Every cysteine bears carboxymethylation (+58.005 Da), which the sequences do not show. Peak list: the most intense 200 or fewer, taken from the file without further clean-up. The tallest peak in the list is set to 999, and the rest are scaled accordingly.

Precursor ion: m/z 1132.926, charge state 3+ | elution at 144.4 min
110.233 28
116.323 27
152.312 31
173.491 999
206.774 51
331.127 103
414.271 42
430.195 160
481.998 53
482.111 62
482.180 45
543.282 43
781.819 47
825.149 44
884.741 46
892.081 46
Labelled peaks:
m/z 414.27: y(4)
m/z 331.13: b(3) +(+27.99)-STN
m/z 430.20: b(4) +V
m/z 543.28: b(5) +I
Ranking:
1. (+27.99)-STNVIVDSGGFDELGGLLKPTVASQNQNLPVAK, outside chance, 35%
Measured neutral mass: 3395.756 Da

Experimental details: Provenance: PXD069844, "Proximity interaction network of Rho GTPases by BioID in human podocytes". Organism of origin: Homo sapiens. Doxycycline-induced BirA-Rho GTPase, 50 uM biotin 16 h, RIPA lysis, streptavidin pulldown, gel stacking band, trypsin digestion, nanoLC 3 h gradient, Orbitrap Fusion HCD, Mascot search. Conditions of this sample: material: immortalized podocytes, streptavidin pulldown; treatment: BioID bait Cdc42; genotype: wild type. Proteins were digested with trypsin. Data were collected on Orbitrap Fusion.